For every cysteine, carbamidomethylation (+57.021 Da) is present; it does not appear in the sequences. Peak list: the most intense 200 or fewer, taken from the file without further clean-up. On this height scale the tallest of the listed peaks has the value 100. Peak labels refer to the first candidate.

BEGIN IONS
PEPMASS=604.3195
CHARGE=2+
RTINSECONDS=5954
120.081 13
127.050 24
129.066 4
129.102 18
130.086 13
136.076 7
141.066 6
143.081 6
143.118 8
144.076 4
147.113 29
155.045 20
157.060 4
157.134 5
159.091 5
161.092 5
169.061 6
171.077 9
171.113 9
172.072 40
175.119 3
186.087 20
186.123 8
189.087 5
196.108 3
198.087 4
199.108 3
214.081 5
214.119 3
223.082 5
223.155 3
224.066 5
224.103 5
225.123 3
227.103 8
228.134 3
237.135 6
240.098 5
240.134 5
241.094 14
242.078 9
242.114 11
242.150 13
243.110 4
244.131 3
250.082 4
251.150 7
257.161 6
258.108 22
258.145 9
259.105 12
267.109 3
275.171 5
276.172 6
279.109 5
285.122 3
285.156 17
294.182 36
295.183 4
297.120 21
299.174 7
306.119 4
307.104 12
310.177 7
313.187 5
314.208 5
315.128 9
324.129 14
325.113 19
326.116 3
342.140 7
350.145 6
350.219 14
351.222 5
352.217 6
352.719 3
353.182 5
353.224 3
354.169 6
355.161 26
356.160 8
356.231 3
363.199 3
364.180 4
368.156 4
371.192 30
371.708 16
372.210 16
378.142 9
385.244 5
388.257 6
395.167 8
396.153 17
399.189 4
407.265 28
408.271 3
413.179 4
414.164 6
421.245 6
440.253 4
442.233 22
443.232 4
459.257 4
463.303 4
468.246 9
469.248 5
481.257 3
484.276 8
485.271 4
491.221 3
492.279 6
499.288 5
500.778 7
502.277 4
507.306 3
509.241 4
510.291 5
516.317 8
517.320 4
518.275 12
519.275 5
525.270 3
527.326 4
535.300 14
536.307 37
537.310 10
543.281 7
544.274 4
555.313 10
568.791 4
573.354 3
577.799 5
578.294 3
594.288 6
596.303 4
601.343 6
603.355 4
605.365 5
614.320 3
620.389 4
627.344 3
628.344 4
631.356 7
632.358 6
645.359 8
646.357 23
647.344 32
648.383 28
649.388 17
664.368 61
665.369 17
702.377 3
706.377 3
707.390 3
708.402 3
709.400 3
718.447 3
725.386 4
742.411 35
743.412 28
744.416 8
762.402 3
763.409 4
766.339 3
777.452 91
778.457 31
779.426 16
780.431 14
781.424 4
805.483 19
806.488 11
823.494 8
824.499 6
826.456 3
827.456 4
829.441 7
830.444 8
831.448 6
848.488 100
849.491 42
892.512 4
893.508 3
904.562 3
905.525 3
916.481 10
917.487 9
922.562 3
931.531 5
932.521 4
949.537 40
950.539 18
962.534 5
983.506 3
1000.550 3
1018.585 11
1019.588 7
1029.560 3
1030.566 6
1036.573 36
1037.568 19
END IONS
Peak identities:
147.113  y1
294.182  y2
407.265  y3
536.307  y4
664.368  y5
777.452  y6
848.488  y7
949.537  y8
1036.573  y9
172.072  b2
259.105  b3
544.274  b6
129.102  y1-H2O
130.086  y1-NH3
276.172  y2-H2O
646.357  y5-H2O
647.344  y5-NH3
931.531  y8-H2O
155.045  b2-NH3
241.094  b3-H2O
242.078  b3-NH3
342.140  b4-H2O
413.179  b5-H2O
414.164  b5-NH3
144.076  a2
161.092  internal-ST-CO
171.077  internal-ST-H2O
189.087  internal-ST
240.098  internal-QE-H2O
242.150  internal-IQ
258.108  internal-QE
313.187  internal-AIQ
353.182  internal-IQE-H2O
371.192  internal-IQE
442.233  internal-AIQE
484.276  internal-IQEL
120.081  immonium F
295.183  y2 M+1
408.271  y3 M+1
443.232  internal-AIQE M+1
537.310  y4 M+1
665.369  y5 M+1
778.457  y6 M+1
849.491  y7 M+1
950.539  y8 M+1
1037.568  y9 M+1
Best match: GNSTAIQELFK 99%
Modified residues: none; Formula: C53H86N14O18; Mass error: -0.0 ppm; Intensity explained: 47%; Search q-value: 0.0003; Neutral mass: 1206.624 Da; Order not shown by the fragments: G1-N2

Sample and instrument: The biological material was derived from Homo sapiens. The sample: strain: HEK293T; material: cells; genotype: 3x-FLAG empty vector; treatment: anti-FLAG pull-down; extract: anti-FLAG immunoprecipitation. Digestion enzyme: trypsin. Instrument and fragmentation method: Orbitrap Fusion, HCD.